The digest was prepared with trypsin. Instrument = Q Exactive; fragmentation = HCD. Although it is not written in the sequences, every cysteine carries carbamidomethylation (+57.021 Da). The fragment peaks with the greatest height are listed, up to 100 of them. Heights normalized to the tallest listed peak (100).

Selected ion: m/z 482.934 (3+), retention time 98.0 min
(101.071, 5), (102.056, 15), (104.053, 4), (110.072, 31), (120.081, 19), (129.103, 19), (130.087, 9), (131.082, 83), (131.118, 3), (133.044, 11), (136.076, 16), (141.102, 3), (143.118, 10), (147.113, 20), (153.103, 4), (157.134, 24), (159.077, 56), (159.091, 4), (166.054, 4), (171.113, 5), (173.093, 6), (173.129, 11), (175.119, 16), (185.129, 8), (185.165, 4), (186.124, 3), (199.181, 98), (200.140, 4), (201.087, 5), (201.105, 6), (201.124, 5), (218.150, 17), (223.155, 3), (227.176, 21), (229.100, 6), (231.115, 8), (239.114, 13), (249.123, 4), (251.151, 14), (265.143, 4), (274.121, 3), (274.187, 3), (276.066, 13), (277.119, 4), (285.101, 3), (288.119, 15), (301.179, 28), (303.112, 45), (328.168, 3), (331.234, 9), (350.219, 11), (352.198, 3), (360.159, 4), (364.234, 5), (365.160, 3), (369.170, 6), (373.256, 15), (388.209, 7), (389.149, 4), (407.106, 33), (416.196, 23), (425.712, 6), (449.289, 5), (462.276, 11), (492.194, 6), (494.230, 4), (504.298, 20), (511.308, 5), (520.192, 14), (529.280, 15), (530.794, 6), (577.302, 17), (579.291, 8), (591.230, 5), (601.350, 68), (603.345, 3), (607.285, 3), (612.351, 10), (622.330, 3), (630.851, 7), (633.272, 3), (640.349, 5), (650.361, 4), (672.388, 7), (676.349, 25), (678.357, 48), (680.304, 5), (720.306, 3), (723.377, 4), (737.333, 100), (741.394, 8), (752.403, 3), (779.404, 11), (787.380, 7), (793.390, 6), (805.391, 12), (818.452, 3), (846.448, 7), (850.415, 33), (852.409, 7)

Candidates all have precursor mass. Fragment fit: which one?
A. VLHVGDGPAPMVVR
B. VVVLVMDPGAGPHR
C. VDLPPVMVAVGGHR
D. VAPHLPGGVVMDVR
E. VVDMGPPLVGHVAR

The answer is A.

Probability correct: 99%
Fragment assignments:
175.119 → y1
274.187 → y2
373.256 → y3
504.298 → y4
601.350 → y5
301.179 → y5^2
672.388 → y6
350.219 → b3
449.289 → b4
678.357 → b7
388.209 → b8^2
846.448 → b9
185.165 → a2
650.361 → a7
818.452 → a9
328.168 → internal-PMV
104.053 → imm. M
110.072 → imm. H